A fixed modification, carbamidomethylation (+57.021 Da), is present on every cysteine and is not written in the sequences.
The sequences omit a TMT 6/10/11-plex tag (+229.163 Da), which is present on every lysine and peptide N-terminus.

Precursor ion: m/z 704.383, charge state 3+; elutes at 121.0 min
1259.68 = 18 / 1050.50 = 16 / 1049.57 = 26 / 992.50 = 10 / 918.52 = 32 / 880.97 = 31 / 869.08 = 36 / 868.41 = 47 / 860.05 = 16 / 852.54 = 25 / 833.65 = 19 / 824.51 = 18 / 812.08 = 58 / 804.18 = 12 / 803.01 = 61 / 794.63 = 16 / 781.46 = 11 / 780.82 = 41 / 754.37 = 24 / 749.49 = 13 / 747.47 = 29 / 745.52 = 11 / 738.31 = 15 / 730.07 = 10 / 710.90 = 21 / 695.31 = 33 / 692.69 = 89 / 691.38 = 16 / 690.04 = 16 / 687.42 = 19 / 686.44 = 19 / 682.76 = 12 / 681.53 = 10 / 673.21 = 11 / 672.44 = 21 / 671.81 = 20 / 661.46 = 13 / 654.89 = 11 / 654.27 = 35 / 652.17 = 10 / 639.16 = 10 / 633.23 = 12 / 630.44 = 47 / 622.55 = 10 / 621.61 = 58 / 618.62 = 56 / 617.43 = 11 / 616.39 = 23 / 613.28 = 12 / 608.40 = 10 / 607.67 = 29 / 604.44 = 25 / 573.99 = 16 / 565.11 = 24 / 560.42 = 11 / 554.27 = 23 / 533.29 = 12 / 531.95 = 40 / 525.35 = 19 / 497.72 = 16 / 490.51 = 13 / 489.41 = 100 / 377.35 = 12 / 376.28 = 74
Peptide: VEYQENGPLFSELK
How sure: firm
Alternative assignments: none
Modifications: only the fixed ones | Theoretical neutral mass: 2110.1352 Da | Bond coverage: 8 of 13 | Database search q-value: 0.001 | Source protein: Serine/threonine-protein kinase VRK2 (VRK2, Q86Y07) | Observed mass: 2110.127 Da | Order not shown by the fragments: V1-Q4, E5-N6, F10-S11
Fragment matches:
* 489.41 = y2+
* 376.28 = y1+
* 803.01 = b12-H2O++
* 812.08 = b12++
* 621.61 = b9-H2O++
* 618.62 = y3+
* 868.41 = b13++
* 630.44 = b9++
* 531.95 = y7++
* 747.47 = b11++
* 1049.57 = b7+
* 852.54 = y5+
* 525.35 = b7++
* 1259.68 = b9+
* 1050.50 = b7+ iso1
* 573.99 = b8++
* 749.49 = b4+
* 490.51 = y2+ iso1
* 377.35 = y1+ iso1
* 560.42 = y8++
* 992.50 = b6+

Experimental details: Origin (species): Homo sapiens. For digestion, trypsin was used. Spectra were recorded on Orbitrap Fusion Lumos using CID fragmentation. Fragment m/z values are accurate only to about 0.5.